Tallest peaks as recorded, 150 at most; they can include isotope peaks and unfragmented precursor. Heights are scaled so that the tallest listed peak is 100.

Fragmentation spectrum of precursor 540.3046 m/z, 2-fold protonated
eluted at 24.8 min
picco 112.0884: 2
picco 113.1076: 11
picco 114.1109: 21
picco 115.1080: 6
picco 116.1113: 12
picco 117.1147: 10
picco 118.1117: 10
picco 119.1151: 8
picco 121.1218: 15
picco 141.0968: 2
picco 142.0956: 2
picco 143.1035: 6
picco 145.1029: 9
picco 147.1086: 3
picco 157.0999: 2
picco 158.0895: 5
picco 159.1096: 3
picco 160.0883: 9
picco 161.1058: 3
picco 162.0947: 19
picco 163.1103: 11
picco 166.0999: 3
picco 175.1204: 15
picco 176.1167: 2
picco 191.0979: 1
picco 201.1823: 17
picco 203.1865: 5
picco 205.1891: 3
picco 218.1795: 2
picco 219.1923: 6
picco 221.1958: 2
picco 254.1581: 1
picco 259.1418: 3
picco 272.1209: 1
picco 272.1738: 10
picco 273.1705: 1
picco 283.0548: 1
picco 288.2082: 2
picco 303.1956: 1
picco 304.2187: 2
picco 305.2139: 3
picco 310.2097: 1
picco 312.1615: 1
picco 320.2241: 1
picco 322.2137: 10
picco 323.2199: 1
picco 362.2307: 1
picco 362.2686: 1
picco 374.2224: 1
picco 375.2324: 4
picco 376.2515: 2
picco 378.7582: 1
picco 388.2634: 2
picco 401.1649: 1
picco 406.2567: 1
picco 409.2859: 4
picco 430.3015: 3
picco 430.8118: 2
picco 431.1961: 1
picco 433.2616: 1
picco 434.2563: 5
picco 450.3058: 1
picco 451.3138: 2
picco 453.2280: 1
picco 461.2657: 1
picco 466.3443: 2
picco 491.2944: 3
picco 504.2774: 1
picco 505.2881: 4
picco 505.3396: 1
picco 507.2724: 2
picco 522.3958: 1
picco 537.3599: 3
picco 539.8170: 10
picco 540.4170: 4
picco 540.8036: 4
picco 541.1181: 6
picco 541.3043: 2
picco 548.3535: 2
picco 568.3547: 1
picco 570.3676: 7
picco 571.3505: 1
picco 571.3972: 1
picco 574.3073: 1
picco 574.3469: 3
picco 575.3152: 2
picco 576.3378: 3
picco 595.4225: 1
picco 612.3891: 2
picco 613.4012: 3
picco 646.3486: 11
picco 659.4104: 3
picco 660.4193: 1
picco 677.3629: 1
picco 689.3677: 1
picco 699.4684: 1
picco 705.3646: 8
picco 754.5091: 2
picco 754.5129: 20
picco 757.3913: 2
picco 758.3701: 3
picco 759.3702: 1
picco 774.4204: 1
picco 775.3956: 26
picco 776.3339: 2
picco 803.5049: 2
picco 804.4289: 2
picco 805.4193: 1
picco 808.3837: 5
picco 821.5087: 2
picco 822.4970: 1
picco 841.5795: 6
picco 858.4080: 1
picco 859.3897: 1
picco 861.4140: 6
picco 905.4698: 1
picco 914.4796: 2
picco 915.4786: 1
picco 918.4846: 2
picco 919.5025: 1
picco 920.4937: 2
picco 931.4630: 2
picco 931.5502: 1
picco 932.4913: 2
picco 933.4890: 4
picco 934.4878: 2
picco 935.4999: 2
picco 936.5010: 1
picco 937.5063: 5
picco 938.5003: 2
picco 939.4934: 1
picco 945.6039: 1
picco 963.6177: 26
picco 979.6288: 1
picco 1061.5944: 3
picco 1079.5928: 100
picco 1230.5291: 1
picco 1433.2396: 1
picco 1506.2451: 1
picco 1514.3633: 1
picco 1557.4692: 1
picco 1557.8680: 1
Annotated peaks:
175.1204 → y1 +R
375.2324 → y3 +VT
504.2774 → y4 +E
575.3152 → y5 +A
646.3486 → y6 +A
434.2563 → b1 +[+304.2054]-E
505.2881 → b2 +A
576.3378 → b3 +A
705.3646 → b4 +E
804.4289 → b5 +V
905.4698 → b6 +T
158.0895 → y1-NH3
259.1418 → y2-NH3
406.2567 → a1
1079.5928 → precursor
305.2139 → cleaved tag
113.1076 → reporter ion
114.1109 → reporter ion
115.1080 → reporter ion
116.1113 → reporter ion
117.1147 → reporter ion
118.1117 → reporter ion
119.1151 → reporter ion
121.1218 → reporter ion
Possible identities:
1. [+304.2054]-EAAEVTR | 90%
Mods: an iTRAQ 8-plex tag on the N-terminus; Molecular formula: C38[13C]7H78N13[15N]O16; Calculated monoisotopic mass: 1078.5925 Da; Mass error: +1.9 ppm; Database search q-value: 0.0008; Taxon: Homo sapiens; Measured neutral mass: 1078.595 Da

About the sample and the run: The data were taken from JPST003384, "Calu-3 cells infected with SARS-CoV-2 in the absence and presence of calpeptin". The sample was obtained from Homo sapiens. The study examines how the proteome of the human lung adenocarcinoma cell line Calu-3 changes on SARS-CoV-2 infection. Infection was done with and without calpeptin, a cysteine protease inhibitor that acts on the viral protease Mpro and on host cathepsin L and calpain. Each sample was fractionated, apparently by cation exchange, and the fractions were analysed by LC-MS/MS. The proteins underwent trypsin digestion. Spectrometer: TripleTOF 5600.